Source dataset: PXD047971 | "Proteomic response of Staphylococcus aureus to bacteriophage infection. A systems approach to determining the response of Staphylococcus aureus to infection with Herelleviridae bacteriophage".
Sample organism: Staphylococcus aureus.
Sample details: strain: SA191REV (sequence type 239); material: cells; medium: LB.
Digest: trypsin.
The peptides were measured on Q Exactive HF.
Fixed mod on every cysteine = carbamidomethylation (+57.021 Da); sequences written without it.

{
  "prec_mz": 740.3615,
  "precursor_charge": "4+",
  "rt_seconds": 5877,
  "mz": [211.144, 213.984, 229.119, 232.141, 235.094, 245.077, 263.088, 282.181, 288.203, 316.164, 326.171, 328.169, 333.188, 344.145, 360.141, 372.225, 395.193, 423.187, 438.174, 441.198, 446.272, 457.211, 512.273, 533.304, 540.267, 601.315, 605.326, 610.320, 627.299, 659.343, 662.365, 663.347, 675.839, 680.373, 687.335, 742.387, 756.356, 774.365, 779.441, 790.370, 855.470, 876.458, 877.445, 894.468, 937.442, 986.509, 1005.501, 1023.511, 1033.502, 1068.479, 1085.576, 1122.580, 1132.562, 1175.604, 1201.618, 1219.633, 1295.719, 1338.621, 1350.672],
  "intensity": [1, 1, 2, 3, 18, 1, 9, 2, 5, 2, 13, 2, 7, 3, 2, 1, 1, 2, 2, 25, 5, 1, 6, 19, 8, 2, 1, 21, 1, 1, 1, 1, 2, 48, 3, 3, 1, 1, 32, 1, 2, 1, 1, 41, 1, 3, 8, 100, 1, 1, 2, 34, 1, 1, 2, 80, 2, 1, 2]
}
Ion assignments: 512.273 is y4, 627.299 is y5, 790.370 is y6, 876.458 is b8, 937.442 is y7, 1068.479 is y8, 1338.621 is y11
Top candidate: GYPAIVFQHEIDHLNGVMFYDHIDK, 0.90
Mods: none; Theoretical neutral mass: 2957.4170 Da; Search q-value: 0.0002